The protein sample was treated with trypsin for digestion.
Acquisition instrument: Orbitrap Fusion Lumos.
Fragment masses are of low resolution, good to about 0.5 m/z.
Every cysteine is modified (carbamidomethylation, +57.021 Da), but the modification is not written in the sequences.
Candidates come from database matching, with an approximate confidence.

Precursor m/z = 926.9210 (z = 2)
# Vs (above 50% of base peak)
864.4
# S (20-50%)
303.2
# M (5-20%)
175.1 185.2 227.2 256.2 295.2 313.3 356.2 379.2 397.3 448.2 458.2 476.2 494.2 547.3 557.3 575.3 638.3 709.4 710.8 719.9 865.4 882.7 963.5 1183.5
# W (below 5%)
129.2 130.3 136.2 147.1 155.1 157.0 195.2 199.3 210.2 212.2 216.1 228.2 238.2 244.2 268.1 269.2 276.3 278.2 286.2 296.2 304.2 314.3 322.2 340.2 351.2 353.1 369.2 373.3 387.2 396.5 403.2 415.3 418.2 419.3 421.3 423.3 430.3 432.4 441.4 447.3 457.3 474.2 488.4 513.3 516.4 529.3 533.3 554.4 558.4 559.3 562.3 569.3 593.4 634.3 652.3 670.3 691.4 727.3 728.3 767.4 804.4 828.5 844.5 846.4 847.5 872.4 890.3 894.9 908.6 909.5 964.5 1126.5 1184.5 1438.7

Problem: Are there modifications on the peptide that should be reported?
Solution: Yes. Reportable: cyclisation to pyroglutamate on the N-terminus.

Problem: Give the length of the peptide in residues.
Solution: It contains 17 residues.

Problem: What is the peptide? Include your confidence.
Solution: [Gln->pyro-Glu]-QTTTPGTGYVPEGYDQR, almost certain

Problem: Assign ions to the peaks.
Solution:
864.4: y7
303.2: y2
963.5: y8
865.4: y7 isotope
397.3: b4-H2O
638.3: y5
719.9: y13²⁺
1183.5: y10
175.1: y1
494.2: b5-H2O
709.4: b8-H2O
185.2: a2
1438.7: y13
1126.5: y9
418.2: y3
415.3: b4
652.3: b7-H2O
964.5: y8 isotope
569.3: b6
157.0: y1-H2O
872.4: b9-H2O
670.3: b7
1184.5: y10 isotope
387.2: a4
890.3: b9
846.4: y7-H2O
727.3: b8

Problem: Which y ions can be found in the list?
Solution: y1, y2, y3, y5, y7, y8, y9, y10 and y13.

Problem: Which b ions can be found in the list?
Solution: b4, b6, b7, b8 and b9.

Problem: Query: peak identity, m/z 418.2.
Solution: The signal at m/z 418.2 is annotated y3: the last 3 residues (DQR), charge 1+.